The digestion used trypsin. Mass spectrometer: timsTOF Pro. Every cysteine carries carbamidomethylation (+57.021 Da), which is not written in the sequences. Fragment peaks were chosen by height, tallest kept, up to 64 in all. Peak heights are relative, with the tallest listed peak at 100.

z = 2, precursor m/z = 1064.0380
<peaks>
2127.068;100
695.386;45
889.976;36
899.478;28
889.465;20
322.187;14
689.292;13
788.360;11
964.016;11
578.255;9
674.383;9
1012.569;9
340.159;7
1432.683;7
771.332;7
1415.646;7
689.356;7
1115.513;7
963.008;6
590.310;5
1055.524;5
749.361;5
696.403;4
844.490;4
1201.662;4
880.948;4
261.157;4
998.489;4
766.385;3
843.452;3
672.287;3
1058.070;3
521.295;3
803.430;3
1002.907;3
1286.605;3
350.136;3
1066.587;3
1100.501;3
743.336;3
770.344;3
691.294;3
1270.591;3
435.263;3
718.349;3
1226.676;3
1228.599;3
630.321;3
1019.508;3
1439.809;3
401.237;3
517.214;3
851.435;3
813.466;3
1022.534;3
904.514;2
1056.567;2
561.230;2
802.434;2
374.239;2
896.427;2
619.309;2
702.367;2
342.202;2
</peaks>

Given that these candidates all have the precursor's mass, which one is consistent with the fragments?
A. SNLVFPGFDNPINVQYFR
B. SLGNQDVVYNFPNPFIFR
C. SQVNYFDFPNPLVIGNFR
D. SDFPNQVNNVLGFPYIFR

The peptide is SDFPNQVNNVLGFPYIFR (D). Counting the matched b and y ions gives 1 for A, 2 for B, 1 for C and 13 for D.

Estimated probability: 99%
Peaks accounted for: 2127.068 is parent, 695.386 is y5, 899.478 is y7, 889.465 is y15 2+, 322.187 is y2, 689.292 is b6, 788.360 is b7, 1012.569 is y8, 340.159 is int PNQ, 1432.683 is b13, 771.332 is b7-NH3, 1415.646 is b13-NH3, 1115.513 is b10, 963.008 is y16 2+, 1055.524 is parent-NH3 2+, 880.948 is y15-NH3 2+, 350.136 is b3, 770.344 is b7-H2O, 1228.599 is b11, 561.230 is b5